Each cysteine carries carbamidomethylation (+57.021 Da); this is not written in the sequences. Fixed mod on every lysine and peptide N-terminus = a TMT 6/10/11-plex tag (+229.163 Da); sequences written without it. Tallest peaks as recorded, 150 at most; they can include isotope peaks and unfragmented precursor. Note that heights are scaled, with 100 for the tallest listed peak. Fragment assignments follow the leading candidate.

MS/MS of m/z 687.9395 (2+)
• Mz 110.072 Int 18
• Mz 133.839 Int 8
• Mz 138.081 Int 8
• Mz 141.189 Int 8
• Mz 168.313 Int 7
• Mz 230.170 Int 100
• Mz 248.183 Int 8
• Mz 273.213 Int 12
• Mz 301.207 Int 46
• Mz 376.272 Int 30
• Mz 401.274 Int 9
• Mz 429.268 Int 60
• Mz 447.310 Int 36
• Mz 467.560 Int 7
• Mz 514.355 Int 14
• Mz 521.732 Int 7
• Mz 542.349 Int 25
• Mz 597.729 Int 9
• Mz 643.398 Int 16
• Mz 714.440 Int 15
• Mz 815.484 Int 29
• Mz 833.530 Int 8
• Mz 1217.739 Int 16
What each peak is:
376.272	y1 +K
447.310	y2 +A
833.530	y6
301.207	b1 +A
429.268	b2 +Q
542.349	b3 +I
643.398	b4 +T
714.440	b5 +A
815.484	b6 +T
273.213	a1
401.274	a2
514.355	a3
230.170	whole tag
ID: AQITATIAK (very high, 99%)
Modified residues: only the fixed ones; Precursor mass error: -0.3 ppm; Cleavages seen: 8 of 8; Source protein: Mitogen-activated protein kinase kinase kinase kinase 3 (MAP4K3, Q8IVH8); Location: 159-167; Species: Homo sapiens; Observed mass: 1373.864 Da; Termini: one end was not made by the enzyme

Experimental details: The biological material was derived from Homo sapiens. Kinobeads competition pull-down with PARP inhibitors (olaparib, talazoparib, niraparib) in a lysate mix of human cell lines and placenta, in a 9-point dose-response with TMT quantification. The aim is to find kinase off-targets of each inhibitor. Experimental condition: material: lysate mix of HEK293, K-562, HepG2 cells and placenta; method: kinobeads pull-down, TMT labelled. For digestion, trypsin was used.